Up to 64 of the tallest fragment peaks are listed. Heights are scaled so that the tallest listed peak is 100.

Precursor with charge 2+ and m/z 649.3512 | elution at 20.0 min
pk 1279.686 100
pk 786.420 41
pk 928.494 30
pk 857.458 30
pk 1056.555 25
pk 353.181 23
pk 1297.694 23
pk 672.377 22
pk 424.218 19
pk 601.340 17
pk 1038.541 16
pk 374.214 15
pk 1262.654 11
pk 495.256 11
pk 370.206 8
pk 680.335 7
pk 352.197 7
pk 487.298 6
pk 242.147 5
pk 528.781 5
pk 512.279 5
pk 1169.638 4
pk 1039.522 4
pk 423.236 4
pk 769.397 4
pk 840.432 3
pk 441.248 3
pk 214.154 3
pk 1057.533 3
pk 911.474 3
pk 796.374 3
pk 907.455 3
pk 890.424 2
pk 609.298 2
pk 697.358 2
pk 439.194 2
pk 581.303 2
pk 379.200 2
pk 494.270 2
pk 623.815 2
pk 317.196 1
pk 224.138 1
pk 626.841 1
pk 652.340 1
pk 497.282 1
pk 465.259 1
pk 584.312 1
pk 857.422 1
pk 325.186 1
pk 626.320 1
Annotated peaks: 317.196 y3 | 374.214 y4 | 487.298 y5 | 601.340 y6 | 672.377 y7 | 786.420 y8 | 857.458 y9 | 928.494 y10 | 1056.555 y11 | 528.781 y11^2 | 1169.638 y12 | 242.147 b2 | 370.206 b3 | 441.248 b4 | 512.279 b5 | 626.320 b6 | 697.358 b7 | 584.312 y6-NH3 | 769.397 y8-NH3 | 840.432 y9-NH3 | 911.474 y10-NH3 | 1039.522 y11-NH3 | 224.138 b2-H2O | 352.197 b3-H2O | 353.181 b3-NH3 | 423.236 b4-H2O | 424.218 b4-NH3 | 494.270 b5-H2O | 495.256 b5-NH3 | 609.298 b6-NH3 | 680.335 b7-NH3 | 907.455 b9-NH3 | 214.154 a2 | 1297.694 p
Possible sequences:
1. QLQAANANIGAAR	confident
Modified residues: none; Molecular formula: C53H92N20O18; Monoisotopic mass: 1296.6898 Da; Share of listed intensity explained: 69%; Cleavages seen: 10 of 12; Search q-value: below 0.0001; Taxon: Caulobacter vibrioides; Neutral mass: 1296.688 Da

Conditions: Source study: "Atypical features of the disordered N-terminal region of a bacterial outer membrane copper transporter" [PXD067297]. Species sampled: Caulobacter vibrioides NA1000. Sample details: strain: NA1000; medium: PYE. The peptides result from digestion with trypsin. Data were collected on timsTOF Pro.